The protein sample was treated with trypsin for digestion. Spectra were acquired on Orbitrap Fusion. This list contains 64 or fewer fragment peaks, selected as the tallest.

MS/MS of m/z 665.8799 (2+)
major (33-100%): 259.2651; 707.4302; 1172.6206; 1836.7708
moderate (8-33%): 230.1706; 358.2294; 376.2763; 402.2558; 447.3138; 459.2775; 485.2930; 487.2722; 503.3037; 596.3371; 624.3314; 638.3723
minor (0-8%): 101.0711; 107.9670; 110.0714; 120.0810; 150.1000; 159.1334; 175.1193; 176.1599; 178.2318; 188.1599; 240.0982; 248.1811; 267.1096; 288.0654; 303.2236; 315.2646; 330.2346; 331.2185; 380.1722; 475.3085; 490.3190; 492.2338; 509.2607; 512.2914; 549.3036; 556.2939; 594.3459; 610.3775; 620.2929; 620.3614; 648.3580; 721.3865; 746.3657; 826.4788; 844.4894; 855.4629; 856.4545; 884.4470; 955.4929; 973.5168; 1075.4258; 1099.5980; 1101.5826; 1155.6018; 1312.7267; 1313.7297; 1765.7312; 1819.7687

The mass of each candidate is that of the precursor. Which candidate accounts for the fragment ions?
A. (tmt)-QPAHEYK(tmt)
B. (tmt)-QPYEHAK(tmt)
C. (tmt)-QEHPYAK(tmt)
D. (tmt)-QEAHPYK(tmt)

C, namely (tmt)-QEHPYAK(tmt). The b and y ions that match come to 5 for A, 7 for B, 11 for C and 6 for D.

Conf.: very strong, 99%
Explained peaks:
101.0711: immonium Q
110.0714: immonium H
230.1706: cleaved tag
330.2346: a1+
358.2294: b1+
376.2763: y1+
447.3138: y2+
459.2775: a2+
487.2722: b2+
596.3371: a3+
610.3775: y3+
624.3314: b3+
707.4302: y4+
721.3865: b4+
844.4894: y5+
856.4545: a5+
884.4470: b5+
955.4929: b6+